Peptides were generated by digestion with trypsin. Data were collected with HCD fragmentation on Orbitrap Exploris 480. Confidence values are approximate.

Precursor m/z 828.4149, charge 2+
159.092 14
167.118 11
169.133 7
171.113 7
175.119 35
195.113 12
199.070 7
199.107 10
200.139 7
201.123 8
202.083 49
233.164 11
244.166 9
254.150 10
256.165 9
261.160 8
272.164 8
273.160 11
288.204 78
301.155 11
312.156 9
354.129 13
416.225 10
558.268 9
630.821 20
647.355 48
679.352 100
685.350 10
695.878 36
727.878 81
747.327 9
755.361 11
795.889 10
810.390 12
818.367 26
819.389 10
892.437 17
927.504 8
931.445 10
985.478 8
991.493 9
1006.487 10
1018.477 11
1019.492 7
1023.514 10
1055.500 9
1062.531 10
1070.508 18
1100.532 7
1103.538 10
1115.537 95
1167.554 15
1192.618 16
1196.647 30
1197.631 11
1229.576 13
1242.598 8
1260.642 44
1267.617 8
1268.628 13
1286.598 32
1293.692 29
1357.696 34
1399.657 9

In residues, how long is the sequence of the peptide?
A total of 15 residues.

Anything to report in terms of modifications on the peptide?
Yes, the peptide has oxidation on M10.

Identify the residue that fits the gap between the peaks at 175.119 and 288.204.
Observed 113.085, residue mass 113.084, matched to leucine or isoleucine (L/I).

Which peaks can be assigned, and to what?
159.092 imm. W
175.119 y1
202.083 b2
288.204 y2
630.821 y11 2+
647.355 y12-CH4SO 2+
679.352 y12 2+
695.878 y13-CH4SO 2+
727.878 y13 2+
892.437 y7
927.504 y8-CH4SO
1196.647 y11-CH4SO
1260.642 y11
1293.692 y12-CH4SO
1357.696 y12

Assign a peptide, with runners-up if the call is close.
1. SNPPPTAVWM(ox)VGDIR - 99%

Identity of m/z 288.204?
That peak, m/z 288.204, is y2: the last 2 residues (IR), charge 1+.